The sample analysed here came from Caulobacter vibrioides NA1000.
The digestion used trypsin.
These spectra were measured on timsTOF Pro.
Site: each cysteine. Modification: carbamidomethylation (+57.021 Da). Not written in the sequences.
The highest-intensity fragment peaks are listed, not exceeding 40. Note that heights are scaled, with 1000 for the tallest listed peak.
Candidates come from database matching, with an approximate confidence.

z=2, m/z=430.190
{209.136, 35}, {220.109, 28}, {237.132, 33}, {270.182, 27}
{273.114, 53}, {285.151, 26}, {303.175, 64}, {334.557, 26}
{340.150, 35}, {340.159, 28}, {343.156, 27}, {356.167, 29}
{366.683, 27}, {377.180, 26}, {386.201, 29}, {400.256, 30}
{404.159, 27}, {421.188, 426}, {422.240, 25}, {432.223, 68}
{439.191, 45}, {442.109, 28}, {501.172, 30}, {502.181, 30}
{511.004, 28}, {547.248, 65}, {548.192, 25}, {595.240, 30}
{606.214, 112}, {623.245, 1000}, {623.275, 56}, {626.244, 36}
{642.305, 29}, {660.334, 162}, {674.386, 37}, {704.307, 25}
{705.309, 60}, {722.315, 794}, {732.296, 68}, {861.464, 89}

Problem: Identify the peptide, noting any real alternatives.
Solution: HVSDMDR
Match probability: 95%
Other candidates: none close

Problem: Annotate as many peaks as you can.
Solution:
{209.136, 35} a2, {220.109, 28} ?, {237.132, 33} b2, {270.182, 27} ?
{273.114, 53} y2-NH3, {285.151, 26} ?, {303.175, 64} ?, {334.557, 26} ?
{340.150, 35} ?, {340.159, 28} ?, {343.156, 27} ?, {356.167, 29} ?
{366.683, 27} ?, {377.180, 26} ?, {386.201, 29} ?, {400.256, 30} ?
{404.159, 27} y3-NH3, {421.188, 426} y3, {422.240, 25} ?, {432.223, 68} ?
{439.191, 45} b4, {442.109, 28} ?, {501.172, 30} ?, {502.181, 30} ?
{511.004, 28} ?, {547.248, 65} ?, {548.192, 25} ?, {595.240, 30} ?
{606.214, 112} y5-NH3, {623.245, 1000} y5, {623.275, 56} ?, {626.244, 36} ?
{642.305, 29} ?, {660.334, 162} ?, {674.386, 37} ?, {704.307, 25} y6-H2O
{705.309, 60} ?, {722.315, 794} y6, {732.296, 68} ?, {861.464, 89} ?

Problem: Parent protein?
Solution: Acetyltransferase, GNAT family (CCNA_00859, A0A0H3C7Z7), residues 49 to 55.

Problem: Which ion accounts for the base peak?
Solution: You are looking at y5 at m/z 623.245, which corresponds to the last 5 residues (SDMDR), charge 1+.

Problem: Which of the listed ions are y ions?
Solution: y3, y5 and y6.

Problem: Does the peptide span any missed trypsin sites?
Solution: No missed cleavages.